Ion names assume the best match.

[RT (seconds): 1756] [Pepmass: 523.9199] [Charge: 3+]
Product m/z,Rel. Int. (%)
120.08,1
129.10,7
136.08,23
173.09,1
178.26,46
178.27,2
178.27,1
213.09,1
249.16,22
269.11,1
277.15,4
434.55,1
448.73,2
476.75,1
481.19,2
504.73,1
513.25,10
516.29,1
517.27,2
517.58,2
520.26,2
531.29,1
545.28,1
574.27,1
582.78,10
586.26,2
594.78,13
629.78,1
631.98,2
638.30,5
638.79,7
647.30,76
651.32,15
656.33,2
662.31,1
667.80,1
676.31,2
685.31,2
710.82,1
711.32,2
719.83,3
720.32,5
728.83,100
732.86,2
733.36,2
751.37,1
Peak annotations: 269.11 [y_2] | 481.19 [y_4] | 582.78 [y_9 2+] | 647.30 [y_10 2+] | 728.83 [y_11 2+] | 277.15 [b_2] | 476.75 [b_7 2+] | 545.28 [b_8 2+] | 651.32 [b_10 2+] | 732.86 [b_11 2+] | 574.27 [y_9-NH3 2+] | 638.30 [y_10-H2O 2+] | 638.79 [y_10-NH3 2+] | 719.83 [y_11-H2O 2+] | 720.32 [y_11-NH3 2+] | 249.16 [a_2] | 213.09 [int PD] | 136.08 [imm(Y)] | 733.36 [b_11 2+ 13C]
Assignment: LYEYARRHPDYS
Chance of being right: 99%
Elemental formula: C71H100N20O21
Precursor error: +0.4 ppm
Share of listed intensity explained: 72%
Backbone bonds with an ion: 7 of 11
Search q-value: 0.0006
Source protein: Albumin (ALB, P02768)
Residues: 355-366
Organism: Homo sapiens
Observed mass: 1568.738 Da
Residues whose order the peaks leave open: Y4-R7, P9-D10

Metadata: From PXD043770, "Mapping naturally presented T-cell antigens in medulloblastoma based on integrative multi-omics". The sample derives from Homo sapiens. Sample details: material: brain tumor tissue; clinical group: medulloblastoma; extract: HLA class II immunoprecipitation (Tü39 and L243). Undigested sample; no protease applied. MS instrument: Orbitrap Fusion Lumos | fragmentation: HCD.